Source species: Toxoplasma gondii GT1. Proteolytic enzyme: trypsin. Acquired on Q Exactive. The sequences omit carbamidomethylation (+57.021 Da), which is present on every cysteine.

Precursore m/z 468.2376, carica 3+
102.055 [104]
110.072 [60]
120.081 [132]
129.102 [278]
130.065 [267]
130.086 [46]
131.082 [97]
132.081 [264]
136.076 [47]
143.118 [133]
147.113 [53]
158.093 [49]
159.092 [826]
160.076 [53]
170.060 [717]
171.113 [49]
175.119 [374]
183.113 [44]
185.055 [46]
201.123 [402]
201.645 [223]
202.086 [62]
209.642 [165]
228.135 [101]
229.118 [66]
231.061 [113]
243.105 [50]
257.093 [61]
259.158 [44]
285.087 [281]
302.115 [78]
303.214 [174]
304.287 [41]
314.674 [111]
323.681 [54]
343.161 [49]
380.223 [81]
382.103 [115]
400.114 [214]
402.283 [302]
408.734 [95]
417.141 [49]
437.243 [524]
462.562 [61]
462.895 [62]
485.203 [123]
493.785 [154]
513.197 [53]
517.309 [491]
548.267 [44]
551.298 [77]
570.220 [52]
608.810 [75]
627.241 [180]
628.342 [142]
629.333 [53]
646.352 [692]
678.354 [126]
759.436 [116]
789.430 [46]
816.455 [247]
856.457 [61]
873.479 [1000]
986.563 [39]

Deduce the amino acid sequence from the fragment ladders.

Taking the precursor at m/z 468.2376 with its charge of 3+, we get a neutral mass of 1401.691 Da.

y series from the C-terminal end, starting value H2O + H+ (19.018):
y1 175.119: +156.101 = R
y2 303.214: +128.095 = K
y3 402.283: +99.069 = V
y4 517.309: +115.026 = D
y5 646.352: +129.043 = E
y6 759.436: +113.084 = L/I
y7 816.455: +57.019 = G
y8 873.479: +57.024 = G
y9 986.563: +113.084 = L/I
Beyond the last y ion, up to the whole peptide (MH+): 416.14 = an unassigned stretch

b-ion series, N-terminus onward, starting at 1.007 (a proton):
b2 302.115: +301.108 = possibly D + W
b3 417.141: +115.026 = D

That gives <301.108>DLGGLEDVKR; these steps do not settle the rest. L = Leu or Ile.

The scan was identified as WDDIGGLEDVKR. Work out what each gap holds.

WD accounts for the 301.108 gap (calc. 301.106).
Its calculated mass is 1401.689 Da, and the precursor gives 1401.691.

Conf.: near certain
Peaks accounted for:
102.055: Imm-E
143.118: internal-IG-CO
158.093: y1-NH3
159.092: Imm-W
171.113: internal-IG
175.119: y1
201.123: internal-DI-CO
201.645: y3^2
228.135: internal-IGG
229.118: internal-DI
231.061: internal-DD
259.158: y4^2
302.115: b2
303.214: y2
314.674: y5-H2O^2
323.681: y5^2
343.161: internal-DIGG
380.223: y6^2
402.283: y3
408.734: y7^2
417.141: b3
437.243: y8^2
462.562: precursor-NH3^3
462.895: precursor-NH3^3+i
493.785: y9^2
517.309: y4
551.298: y10^2
608.810: y11^2
628.342: y5-H2O
646.352: y5
759.436: y6
816.455: y7
856.457: y8-NH3
873.479: y8
986.563: y9